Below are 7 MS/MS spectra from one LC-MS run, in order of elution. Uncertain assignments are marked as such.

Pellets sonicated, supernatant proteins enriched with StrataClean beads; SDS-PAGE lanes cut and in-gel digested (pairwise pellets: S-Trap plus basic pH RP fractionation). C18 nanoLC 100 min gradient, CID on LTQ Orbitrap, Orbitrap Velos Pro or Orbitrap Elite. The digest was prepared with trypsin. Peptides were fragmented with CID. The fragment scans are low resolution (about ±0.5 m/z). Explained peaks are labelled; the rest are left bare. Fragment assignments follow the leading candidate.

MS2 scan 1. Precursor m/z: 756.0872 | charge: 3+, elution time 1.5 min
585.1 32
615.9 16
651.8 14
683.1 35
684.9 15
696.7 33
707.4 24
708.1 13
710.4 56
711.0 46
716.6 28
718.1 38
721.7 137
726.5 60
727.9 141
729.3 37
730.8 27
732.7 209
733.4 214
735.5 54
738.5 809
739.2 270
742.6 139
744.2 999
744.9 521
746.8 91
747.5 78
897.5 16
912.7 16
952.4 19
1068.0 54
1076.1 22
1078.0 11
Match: unidentified
Precursor neutral mass: 2265.240 Da

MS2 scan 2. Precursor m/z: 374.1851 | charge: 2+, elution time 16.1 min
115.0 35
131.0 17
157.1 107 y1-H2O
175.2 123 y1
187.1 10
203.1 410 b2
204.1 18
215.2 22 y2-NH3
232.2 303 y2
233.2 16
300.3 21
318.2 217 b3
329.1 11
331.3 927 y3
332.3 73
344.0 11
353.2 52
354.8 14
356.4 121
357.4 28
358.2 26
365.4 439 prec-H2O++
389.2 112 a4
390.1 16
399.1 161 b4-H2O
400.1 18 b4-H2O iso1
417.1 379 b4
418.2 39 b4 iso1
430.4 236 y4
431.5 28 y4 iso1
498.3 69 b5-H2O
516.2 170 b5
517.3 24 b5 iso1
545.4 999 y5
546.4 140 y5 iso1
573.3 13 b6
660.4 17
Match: SDDVVGR
Conf.: very likely, 90%
Modified residues: none
Matched intensity: 91%
Bond coverage: 5 of 6
Precursor neutral mass: 746.356 Da

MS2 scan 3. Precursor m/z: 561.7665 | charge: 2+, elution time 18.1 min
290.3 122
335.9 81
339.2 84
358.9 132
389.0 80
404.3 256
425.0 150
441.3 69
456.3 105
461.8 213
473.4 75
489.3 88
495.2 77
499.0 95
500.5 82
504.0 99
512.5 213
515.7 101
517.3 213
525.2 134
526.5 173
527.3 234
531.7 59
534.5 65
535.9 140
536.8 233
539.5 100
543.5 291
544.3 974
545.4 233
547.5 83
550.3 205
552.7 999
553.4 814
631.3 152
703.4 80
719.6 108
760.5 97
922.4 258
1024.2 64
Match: no reliable match
Precursor neutral mass: 1121.518 Da

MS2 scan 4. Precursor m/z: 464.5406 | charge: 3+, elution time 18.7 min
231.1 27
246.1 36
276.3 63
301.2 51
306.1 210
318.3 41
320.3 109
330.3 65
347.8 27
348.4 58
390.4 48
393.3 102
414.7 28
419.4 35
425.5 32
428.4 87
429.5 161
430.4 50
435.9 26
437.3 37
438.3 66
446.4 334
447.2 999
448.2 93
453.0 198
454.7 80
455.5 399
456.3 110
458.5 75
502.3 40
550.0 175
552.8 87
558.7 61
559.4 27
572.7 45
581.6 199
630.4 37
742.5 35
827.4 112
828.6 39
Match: unassigned
Precursor neutral mass: 1390.600 Da

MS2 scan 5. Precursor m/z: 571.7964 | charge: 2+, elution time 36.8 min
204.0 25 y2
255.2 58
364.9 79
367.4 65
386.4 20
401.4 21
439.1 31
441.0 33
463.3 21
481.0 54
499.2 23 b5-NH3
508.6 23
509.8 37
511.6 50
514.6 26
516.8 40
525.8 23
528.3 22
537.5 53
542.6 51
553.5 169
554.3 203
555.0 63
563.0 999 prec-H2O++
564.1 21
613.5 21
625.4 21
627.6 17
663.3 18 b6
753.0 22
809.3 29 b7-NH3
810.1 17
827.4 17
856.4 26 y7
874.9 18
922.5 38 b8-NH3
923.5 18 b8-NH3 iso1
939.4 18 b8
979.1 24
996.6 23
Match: QASQTFYIGK
Conf.: very likely, 85%
Modified residues: none
Matched intensity: 47%
Bond coverage: 3 of 9
Precursor neutral mass: 1141.578 Da

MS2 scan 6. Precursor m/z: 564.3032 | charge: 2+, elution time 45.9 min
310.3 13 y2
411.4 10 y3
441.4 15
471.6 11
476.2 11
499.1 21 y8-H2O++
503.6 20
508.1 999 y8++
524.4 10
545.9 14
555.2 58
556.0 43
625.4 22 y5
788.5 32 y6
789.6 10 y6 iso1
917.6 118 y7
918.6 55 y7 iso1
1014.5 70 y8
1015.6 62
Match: IPEYTLTYK
Conf.: near certain, 99%
Modified residues: none
Matched intensity: 85%
Bond coverage: 6 of 8
Precursor neutral mass: 1126.592 Da

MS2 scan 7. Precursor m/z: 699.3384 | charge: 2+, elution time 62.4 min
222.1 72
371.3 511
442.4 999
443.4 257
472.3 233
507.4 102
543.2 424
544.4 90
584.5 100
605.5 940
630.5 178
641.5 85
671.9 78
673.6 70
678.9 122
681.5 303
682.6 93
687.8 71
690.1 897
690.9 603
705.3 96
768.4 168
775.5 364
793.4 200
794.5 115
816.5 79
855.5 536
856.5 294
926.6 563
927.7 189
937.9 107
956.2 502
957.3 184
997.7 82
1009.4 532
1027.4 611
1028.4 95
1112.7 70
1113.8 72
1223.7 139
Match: unassigned
Precursor neutral mass: 1396.662 Da